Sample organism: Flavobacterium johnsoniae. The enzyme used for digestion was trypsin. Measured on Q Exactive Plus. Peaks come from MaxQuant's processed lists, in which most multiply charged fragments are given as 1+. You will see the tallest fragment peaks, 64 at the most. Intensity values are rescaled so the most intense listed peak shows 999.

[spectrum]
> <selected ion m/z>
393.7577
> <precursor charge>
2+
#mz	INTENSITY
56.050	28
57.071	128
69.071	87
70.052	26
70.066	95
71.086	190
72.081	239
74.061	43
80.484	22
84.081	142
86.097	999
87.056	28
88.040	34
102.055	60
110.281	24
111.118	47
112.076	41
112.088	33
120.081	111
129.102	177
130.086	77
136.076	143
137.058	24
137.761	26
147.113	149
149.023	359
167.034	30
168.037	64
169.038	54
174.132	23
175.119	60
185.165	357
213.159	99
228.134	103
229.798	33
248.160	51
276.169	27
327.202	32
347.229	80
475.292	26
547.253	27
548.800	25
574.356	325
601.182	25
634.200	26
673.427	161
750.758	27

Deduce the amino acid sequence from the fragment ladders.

Taking the precursor at m/z 393.7577 with its charge of 2+, we get a neutral mass of 785.501 Da.

For the y series, read from the C-terminus and start from water plus a proton (19.018):
y1 147.113: +128.095 = K
y2 248.160: +101.047 = T
y3 347.229: +99.069 = V
y4 475.292: +128.063 = Q
y5 574.356: +99.064 = V
y6 673.427: +99.071 = V
Remaining mass between the last y ion and MH+: 113.08 = L/I

The matched peptide reads IVVQVTK and has a calculated mass of 785.501 Da. The steps do not tell L from I, so the letters chosen there are not shown by the ladders.

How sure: firm
Ions assigned: 86.097 (imm. L/I), 185.165 (a2), 574.356 (y5), 72.081 (imm. V), 129.102 (y1-H2O), 673.427 (y6), 147.113 (y1), 84.081 (imm. K-NH3), 228.134 (int(VQ)), 213.159 (b2), 347.229 (y3), 130.086 (y1-NH3), 248.160 (y2), 74.061 (imm. T), 327.202 (int(VVQ)), 475.292 (y4)